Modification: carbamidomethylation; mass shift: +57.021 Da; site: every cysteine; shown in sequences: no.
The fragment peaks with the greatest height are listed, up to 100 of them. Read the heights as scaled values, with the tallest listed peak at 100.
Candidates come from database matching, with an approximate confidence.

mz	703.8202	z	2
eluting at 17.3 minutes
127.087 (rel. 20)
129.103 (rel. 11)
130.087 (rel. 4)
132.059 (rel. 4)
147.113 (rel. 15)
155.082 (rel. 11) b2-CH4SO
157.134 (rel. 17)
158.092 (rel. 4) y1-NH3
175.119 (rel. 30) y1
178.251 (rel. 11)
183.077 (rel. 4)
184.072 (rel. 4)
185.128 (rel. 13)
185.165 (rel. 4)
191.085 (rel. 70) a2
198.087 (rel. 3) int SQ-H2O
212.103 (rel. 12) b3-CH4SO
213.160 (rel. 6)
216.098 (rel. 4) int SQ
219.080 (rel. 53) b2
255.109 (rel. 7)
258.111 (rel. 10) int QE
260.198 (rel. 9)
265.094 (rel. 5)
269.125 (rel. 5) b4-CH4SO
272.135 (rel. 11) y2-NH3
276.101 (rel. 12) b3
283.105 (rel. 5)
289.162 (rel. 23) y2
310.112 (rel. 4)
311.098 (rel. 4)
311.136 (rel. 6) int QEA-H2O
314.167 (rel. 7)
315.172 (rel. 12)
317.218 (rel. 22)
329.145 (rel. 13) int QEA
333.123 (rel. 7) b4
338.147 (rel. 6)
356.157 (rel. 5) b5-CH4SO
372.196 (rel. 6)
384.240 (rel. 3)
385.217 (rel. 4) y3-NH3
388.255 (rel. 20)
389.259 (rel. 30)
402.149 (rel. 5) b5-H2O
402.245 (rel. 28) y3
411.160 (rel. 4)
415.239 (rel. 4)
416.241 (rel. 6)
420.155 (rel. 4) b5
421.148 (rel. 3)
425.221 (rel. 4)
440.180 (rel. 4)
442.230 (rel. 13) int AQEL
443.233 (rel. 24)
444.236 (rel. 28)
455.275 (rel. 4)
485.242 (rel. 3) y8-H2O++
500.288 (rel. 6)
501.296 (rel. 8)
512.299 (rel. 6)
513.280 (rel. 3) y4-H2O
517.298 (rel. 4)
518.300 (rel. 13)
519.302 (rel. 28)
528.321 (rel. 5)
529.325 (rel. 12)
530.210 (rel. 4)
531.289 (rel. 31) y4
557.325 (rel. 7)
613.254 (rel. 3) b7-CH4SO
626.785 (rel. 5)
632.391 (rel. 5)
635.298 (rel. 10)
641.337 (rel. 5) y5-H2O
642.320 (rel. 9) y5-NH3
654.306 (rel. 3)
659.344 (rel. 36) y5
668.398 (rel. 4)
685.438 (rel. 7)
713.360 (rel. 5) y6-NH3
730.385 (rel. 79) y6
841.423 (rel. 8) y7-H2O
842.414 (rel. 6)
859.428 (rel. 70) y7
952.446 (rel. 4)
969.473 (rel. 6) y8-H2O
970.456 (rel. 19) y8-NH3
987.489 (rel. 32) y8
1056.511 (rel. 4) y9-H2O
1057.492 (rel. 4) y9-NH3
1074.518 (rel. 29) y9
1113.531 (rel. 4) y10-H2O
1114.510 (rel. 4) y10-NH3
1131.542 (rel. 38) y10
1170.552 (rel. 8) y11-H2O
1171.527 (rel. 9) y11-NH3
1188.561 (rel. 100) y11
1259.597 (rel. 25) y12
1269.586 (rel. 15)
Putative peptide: M[Oxidation]AGGSQEAQELNR
Match confidence: 99%
Molecular formula: C54H91N19O23S
Monoisotopic mass: 1405.6256 Da
Error: +0.2 ppm
Share of listed intensity explained: 64%
Cleavages seen: 12 of 12
Neutral mass: 1405.626 Da

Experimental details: In terms of species, the sample is from Moorella thermoacetica ATCC 39073. Sample details: strain: ATCC 39073. The peptides result from digestion with trypsin. Fragmentation was carried out by HCD, with Orbitrap Fusion Lumos as the instrument.